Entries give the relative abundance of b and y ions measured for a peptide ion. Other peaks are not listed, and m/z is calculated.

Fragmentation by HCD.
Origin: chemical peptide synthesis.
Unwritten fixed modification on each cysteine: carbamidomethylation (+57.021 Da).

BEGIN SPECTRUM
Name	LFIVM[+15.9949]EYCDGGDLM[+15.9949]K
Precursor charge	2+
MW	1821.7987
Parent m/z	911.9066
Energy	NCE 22
147.11 (15) "y1"
261.16 (79) "b2"
294.15 (15) "y2"
374.24 (69) "b3"
407.23 (12) "y3"
473.31 (25) "b4"
522.26 (8) "y4"
579.28 (9) "y5"
620.35 (20) "b5"
636.30 (24) "y6"
675.75 (21) "y11^2"
725.29 (55) "y12^2"
749.39 (30) "b6"
751.33 (25) "y7"
781.83 (71) "y13^2"
855.36 (19) "y14^2"
1072.48 (12) "b8"
1074.42 (56) "y9"
1187.51 (14) "b9"
1203.47 (60) "y10"
1301.55 (4) "b11"
1350.50 (100) "y11"
1416.58 (10) "b12"
1449.57 (68) "y12"
1562.65 (20) "y13"
1676.70 (9) "b14"
END SPECTRUM

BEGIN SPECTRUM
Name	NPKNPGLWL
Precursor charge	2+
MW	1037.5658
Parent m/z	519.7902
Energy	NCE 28
132.10 (15) "y1"
212.10 (2) "b2"
304.66 (4) "b6^2"
318.18 (46) "y2"
340.20 (5) "b3"
361.20 (4) "b7^2"
454.24 (27) "b4"
454.24 (27) "b8^2"
462.77 (17) "y8^2"
585.34 (8) "y5"
608.32 (11) "b6"
699.38 (2) "y6"
721.40 (100) "b7"
827.48 (7) "y7"
907.48 (11) "b8"
924.53 (3) "y8"
END SPECTRUM

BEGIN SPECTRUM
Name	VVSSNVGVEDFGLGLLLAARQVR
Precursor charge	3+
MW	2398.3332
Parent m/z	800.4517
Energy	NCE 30
175.12 (2) "y1"
199.14 (15) "b2"
286.18 (4) "b3"
373.21 (1) "b4"
487.25 (8) "b5"
548.85 (1) "y10^2"
586.32 (5) "b6"
605.39 (1) "y11^2"
633.90 (2) "y12^2"
643.34 (1) "b7"
707.44 (15) "y13^2"
742.41 (1) "b8"
764.95 (7) "y14^2"
829.47 (23) "y15^2"
879.01 (11) "y16^2"
907.52 (100) "y17^2"
957.05 (18) "y18^2"
1014.07 (12) "y19^2"
1057.59 (10) "y20^2"
1101.11 (41) "y21^2"
1150.64 (1) "y22^2"
END SPECTRUM

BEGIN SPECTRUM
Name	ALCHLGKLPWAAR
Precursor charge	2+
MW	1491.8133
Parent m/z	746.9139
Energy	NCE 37
175.12 (54) "y1"
185.13 (7) "b2"
246.16 (8) "y2"
345.16 (16) "b3"
482.22 (28) "b4"
595.30 (11) "b5"
600.33 (44) "y5"
654.85 (8) "y11^2"
713.41 (22) "y6"
780.42 (7) "b7"
841.50 (10) "y7"
898.53 (100) "y8"
1011.61 (67) "y9"
1148.67 (16) "y10"
END SPECTRUM

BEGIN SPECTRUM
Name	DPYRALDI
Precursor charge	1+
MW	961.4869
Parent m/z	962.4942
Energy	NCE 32
213.09 (2) "b2"
532.25 (1) "b4"
716.37 (20) "b6"
750.41 (2) "y6"
831.40 (10) "b7"
847.47 (100) "y7"
END SPECTRUM

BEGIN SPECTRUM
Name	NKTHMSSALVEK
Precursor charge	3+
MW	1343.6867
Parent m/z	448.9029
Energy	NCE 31
147.11 (79) "y1"
241.13 (24) "b4^2"
243.15 (8) "b2"
244.66 (4) "y4^2"
276.16 (56) "y2"
280.18 (1) "y5^2"
306.65 (8) "b5^2"
323.69 (2) "y6^2"
344.19 (4) "b3"
350.17 (15) "b6^2"
367.21 (3) "y7^2"
375.22 (55) "y3"
393.68 (6) "b7^2"
429.20 (39) "b8^2"
432.73 (3) "y8^2"
481.25 (92) "b4"
485.74 (41) "b9^2"
488.31 (34) "y4"
501.26 (33) "y9^2"
535.28 (11) "b10^2"
551.78 (39) "y10^2"
559.34 (29) "y5"
599.80 (3) "b11^2"
615.83 (39) "y11^2"
646.38 (57) "y6"
699.32 (3) "b6"
733.41 (100) "y7"
786.36 (2) "b7"
857.39 (20) "b8"
864.45 (38) "y8"
970.48 (24) "b9"
1001.51 (13) "y9"
1069.55 (3) "b10"
1102.56 (1) "y10"
END SPECTRUM

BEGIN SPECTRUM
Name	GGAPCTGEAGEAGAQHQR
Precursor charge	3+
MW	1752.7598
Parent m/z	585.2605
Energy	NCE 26
115.05 (2) "b2"
175.12 (2) "y1"
186.09 (12) "b3"
348.68 (3) "y6^2"
384.20 (6) "y7^2"
440.24 (4) "y3"
443.17 (3) "b5"
477.23 (4) "y9^2"
512.75 (4) "y10^2"
568.30 (3) "y4"
605.78 (16) "y12^2"
656.31 (25) "y13^2"
696.35 (7) "y6"
736.32 (24) "y14^2"
767.39 (3) "y7"
784.85 (100) "y15^2"
820.37 (3) "y16^2"
END SPECTRUM

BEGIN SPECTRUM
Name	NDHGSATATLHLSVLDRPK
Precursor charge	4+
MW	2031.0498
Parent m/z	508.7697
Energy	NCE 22
147.11 (13) "y1"
200.64 (14) "y3^2"
230.08 (11) "b2"
314.69 (16) "y5^2"
342.14 (9) "b7^2"
355.55 (11) "y9^3"
367.14 (8) "b3"
377.66 (6) "b8^2"
426.92 (17) "y11^3"
450.60 (19) "y12^3"
464.28 (15) "y8^2"
484.28 (26) "y13^3"
515.29 (46) "y4"
532.81 (61) "y9^2"
553.25 (14) "b11^2"
555.98 (12) "y16^3"
582.23 (34) "b6"
589.36 (38) "y10^2"
601.67 (43) "y17^3"
609.80 (8) "b12^2"
628.38 (33) "y5"
639.88 (96) "y11^2"
640.01 (9) "y18^3"
653.31 (30) "b13^2"
675.40 (100) "y12^2"
683.27 (19) "b7"
702.85 (32) "b14^2"
725.92 (27) "y13^2"
754.31 (11) "b8"
761.44 (8) "y14^2"
814.48 (10) "y7"
816.90 (15) "b16^2"
END SPECTRUM

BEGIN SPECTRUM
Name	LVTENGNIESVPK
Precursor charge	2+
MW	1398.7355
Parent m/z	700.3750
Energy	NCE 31
147.11 (26) "y1"
213.16 (59) "b2"
244.17 (100) "y2"
314.21 (12) "b3"
343.23 (8) "y3"
430.27 (14) "y4"
479.25 (2) "y9^2"
557.29 (3) "b5"
559.31 (22) "y5"
594.30 (9) "y11^2"
672.39 (11) "y6"
728.36 (4) "b7"
786.44 (6) "y7"
841.44 (4) "b8"
843.46 (23) "y8"
957.50 (43) "y9"
1086.54 (14) "y10"
1187.59 (55) "y11"
END SPECTRUM

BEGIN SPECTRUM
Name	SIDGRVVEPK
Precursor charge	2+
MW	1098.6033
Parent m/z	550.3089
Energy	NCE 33
147.11 (18) "y1"
201.12 (8) "b2"
244.17 (100) "y2"
265.14 (1) "b5^2"
314.67 (1) "b6^2"
316.15 (2) "b3"
364.21 (1) "b7^2"
373.21 (2) "y3"
392.74 (15) "y7^2"
428.73 (1) "b8^2"
450.25 (2) "y8^2"
472.28 (1) "y4"
477.26 (1) "b9^2"
506.79 (2) "y9^2"
529.27 (9) "b5"
571.34 (1) "y5"
628.34 (8) "b6"
727.41 (16) "b7"
784.47 (6) "y7"
856.45 (87) "b8"
899.49 (23) "y8"
953.51 (1) "b9"
END SPECTRUM

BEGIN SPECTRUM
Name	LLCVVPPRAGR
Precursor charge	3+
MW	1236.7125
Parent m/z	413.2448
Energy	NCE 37
175.12 (15) "y1"
227.18 (7) "b2"
230.14 (1) "y4^2"
278.67 (9) "y5^2"
303.18 (8) "y3"
327.20 (100) "y6^2"
376.73 (34) "y7^2"
387.21 (3) "b3"
426.26 (15) "y8^2"
459.28 (1) "y4"
506.28 (57) "y9^2"
556.33 (11) "y5"
562.82 (9) "y10^2"
585.34 (1) "b5"
653.38 (42) "y6"
752.45 (9) "y7"
851.52 (2) "y8"
END SPECTRUM

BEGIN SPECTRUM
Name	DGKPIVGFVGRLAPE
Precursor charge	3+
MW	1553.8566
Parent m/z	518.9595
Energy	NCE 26
148.06 (3) "y1"
173.06 (1) "b2"
245.11 (100) "y2"
256.15 (1) "b5^2"
301.15 (5) "b3"
305.68 (1) "b6^2"
316.15 (4) "y3"
321.68 (1) "y6^2"
334.19 (4) "b7^2"
371.22 (11) "y7^2"
398.20 (1) "b4"
407.73 (6) "b8^2"
429.23 (1) "y4"
444.75 (3) "y8^2"
457.26 (2) "b9^2"
473.26 (1) "y9^2"
511.29 (11) "b5"
522.80 (1) "y10^2"
563.82 (4) "b11^2"
585.34 (1) "y5"
610.36 (8) "b6"
620.36 (10) "b12^2"
627.86 (1) "y12^2"
642.36 (42) "y6"
655.88 (64) "b13^2"
667.38 (19) "b7"
691.91 (1) "y13^2"
704.41 (1) "b14^2"
720.42 (1) "y14^2"
741.43 (15) "y7"
814.45 (15) "b8"
888.49 (2) "y8"
945.52 (5) "y9"
1044.58 (1) "y10"
END SPECTRUM

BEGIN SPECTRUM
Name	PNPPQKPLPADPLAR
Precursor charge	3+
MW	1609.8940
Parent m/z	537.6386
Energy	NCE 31
212.10 (59) "b2"
228.65 (6) "y4^2"
286.16 (1) "y5^2"
309.16 (1) "b3"
370.21 (26) "y7^2"
380.21 (1) "b7^2"
406.21 (2) "b4"
436.75 (4) "b8^2"
456.29 (85) "y4"
475.28 (1) "y9^2"
534.27 (3) "b5"
539.32 (6) "y10^2"
571.32 (9) "y5"
603.35 (1) "y11^2"
642.36 (9) "y6"
651.88 (21) "y12^2"
700.41 (100) "y13^2"
739.41 (46) "y7"
757.43 (7) "y14^2"
852.49 (3) "y8"
872.50 (2) "b8"
949.55 (39) "y9"
1077.64 (3) "y10"
1205.70 (1) "y11"
1302.75 (2) "y12"
END SPECTRUM

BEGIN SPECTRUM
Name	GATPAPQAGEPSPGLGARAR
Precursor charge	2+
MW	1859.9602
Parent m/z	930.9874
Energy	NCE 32
175.12 (9) "y1"
230.11 (3) "b3"
246.16 (2) "y2"
398.20 (6) "b5"
491.28 (4) "y10^2"
619.83 (2) "y13^2"
694.35 (3) "b8"
732.39 (37) "y15^2"
797.47 (6) "y8"
808.41 (11) "b18^2"
816.43 (100) "y17^2"
866.96 (7) "y18^2"
880.42 (19) "b10"
981.56 (43) "y10"
1238.66 (6) "y13"
1463.77 (3) "y15"
END SPECTRUM